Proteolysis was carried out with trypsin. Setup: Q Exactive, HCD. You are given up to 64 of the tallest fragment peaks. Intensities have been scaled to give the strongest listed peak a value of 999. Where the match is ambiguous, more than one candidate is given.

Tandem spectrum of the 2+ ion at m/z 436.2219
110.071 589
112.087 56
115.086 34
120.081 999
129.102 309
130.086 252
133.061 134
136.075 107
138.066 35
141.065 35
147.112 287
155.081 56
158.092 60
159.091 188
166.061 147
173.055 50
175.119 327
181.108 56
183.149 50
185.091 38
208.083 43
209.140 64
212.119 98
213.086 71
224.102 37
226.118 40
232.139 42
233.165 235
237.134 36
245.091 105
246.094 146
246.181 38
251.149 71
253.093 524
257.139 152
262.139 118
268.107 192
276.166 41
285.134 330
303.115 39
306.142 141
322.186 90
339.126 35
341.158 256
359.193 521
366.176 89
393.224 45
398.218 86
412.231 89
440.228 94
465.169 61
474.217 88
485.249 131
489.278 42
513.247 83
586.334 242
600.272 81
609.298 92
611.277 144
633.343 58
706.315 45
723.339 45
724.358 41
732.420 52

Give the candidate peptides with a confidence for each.
#1 FLHDPDK, 0.99

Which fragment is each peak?
immonium H: 110.071
immonium F: 120.081
y1-H2O: 129.102
y1-NH3: 130.086
y1: 147.112
int DP-CO: 185.091
int DP: 213.086
a2: 233.165
int LH: 251.149
int HD: 253.093
y2: 262.139
y5²⁺: 306.142
y3: 359.193
int LHD: 366.176
b3: 398.218
int HDPD: 465.169
y4: 474.217
a4: 485.249
b4: 513.247
y5: 611.277
y6: 724.358

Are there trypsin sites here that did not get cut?
Missed sites: 0.

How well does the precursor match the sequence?
Referenced to the computed m/z of 436.2191, the error is +6.5 ppm.

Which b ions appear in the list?
b3 and b4.

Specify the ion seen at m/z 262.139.
What appears at m/z 262.139 is y2, namely the last 2 residues (DK), charge 1+.